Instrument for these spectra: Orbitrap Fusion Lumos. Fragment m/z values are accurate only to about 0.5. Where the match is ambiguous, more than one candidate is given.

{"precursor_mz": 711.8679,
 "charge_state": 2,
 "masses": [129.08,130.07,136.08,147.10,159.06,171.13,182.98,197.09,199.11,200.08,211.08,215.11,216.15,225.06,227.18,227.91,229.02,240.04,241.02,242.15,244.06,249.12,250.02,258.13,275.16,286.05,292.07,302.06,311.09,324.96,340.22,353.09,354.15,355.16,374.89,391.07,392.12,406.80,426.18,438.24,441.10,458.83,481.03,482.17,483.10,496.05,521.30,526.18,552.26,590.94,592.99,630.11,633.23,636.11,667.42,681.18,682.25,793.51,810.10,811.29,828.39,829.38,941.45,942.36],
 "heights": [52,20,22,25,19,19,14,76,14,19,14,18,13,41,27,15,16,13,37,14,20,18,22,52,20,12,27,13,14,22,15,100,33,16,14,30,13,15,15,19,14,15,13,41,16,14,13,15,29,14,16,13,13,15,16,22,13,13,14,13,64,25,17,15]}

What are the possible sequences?
[Ammonia-loss]-QLQEIFENYKK
Assignment confidence: near certain, 99%

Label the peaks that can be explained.
y1-H2O+	129.08
imm(Y)	136.08
y1+	147.10
a2+	197.09
b2+	225.06
y2-NH3+	258.13
y2+	275.16
b3+	353.09
b3+ isotope	354.15
y3+	438.24
b4+	482.17
b4+ isotope	483.10
y4+	552.26
y5+	681.18
y5+ isotope	682.25
y6+	828.39
y6+ isotope	829.38
y7+	941.45

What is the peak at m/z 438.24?
The peak at m/z 438.24 is the ion y3+, which here means the last 3 residues (YKK), charge 1+.

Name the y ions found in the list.
y1, y2, y3, y4, y5, y6 and y7.